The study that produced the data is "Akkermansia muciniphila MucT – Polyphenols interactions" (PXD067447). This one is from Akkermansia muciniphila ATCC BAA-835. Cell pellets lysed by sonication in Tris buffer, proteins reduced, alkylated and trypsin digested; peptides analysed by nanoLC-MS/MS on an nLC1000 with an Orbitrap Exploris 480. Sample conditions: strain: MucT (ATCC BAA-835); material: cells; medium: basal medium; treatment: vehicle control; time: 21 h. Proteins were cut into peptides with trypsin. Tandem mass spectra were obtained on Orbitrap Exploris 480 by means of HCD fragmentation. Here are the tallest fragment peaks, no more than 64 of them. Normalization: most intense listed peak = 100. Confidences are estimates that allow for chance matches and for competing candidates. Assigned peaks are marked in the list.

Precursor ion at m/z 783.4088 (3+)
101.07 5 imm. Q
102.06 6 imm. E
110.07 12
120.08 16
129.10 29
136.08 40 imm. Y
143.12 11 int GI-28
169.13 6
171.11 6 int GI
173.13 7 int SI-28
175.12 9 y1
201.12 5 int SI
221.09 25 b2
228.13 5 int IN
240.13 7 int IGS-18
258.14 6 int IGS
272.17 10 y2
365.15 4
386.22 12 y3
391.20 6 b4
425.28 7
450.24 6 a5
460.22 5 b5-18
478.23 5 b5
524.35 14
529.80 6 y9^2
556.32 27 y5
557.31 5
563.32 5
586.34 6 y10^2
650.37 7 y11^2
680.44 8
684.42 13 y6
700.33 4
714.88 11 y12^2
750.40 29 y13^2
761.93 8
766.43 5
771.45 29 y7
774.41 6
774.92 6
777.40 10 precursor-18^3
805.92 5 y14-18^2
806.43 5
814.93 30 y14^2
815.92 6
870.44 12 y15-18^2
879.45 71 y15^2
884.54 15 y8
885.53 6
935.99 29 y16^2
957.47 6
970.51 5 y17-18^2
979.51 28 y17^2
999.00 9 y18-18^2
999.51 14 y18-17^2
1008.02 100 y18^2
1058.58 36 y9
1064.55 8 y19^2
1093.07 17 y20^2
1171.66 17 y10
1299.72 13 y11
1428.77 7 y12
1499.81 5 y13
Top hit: YGIGSIEEAEQLC(pam)LSKGINPR
ID confidence: high
Other candidates: none in contention
Modified residues: propionamide on C13
Formula: C101H166N28O34S
Protein: GGGtGRT protein (Amuc_1903, B2UNK1)
Location: 21-41
Organism: Akkermansia muciniphila